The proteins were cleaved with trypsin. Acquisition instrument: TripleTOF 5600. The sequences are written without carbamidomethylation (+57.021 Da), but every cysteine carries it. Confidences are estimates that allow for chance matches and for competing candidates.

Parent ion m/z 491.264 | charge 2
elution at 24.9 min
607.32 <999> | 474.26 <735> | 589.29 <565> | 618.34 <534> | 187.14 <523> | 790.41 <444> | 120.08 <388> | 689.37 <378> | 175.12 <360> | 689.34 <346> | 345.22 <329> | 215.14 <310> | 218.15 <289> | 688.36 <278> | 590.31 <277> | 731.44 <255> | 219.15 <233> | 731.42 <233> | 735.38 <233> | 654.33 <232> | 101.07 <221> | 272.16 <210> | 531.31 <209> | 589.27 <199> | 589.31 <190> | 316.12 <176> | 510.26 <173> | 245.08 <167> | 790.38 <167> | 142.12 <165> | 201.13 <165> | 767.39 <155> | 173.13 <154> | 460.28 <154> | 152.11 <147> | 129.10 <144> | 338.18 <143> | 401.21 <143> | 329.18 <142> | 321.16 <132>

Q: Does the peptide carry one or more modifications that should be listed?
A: No reportable modification.

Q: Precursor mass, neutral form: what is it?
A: 980.513 Da, from (m/z − 1.00728) × 2.

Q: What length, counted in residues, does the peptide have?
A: It has 8 residues.

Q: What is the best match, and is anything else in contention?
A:
1. VFQPATYR | confident, 99%

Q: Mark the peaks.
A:
120.08  imm. F
175.12  y1
219.15  a2
321.16  y2-NH3
338.18  y2
510.26  y4
589.31  y5-H2O
607.32  y5
735.38  y6
790.38  b7-NH3

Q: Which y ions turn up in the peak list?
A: y1, y2, y4, y5 and y6.

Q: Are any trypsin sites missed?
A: Missed sites: 0.

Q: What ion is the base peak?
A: m/z 607.32 is assigned as y5, that is, the last 5 residues (PATYR), charge 1+.

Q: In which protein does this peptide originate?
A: Protein FAM187B (Fam187b, Q0VAY3), residues 275 to 282.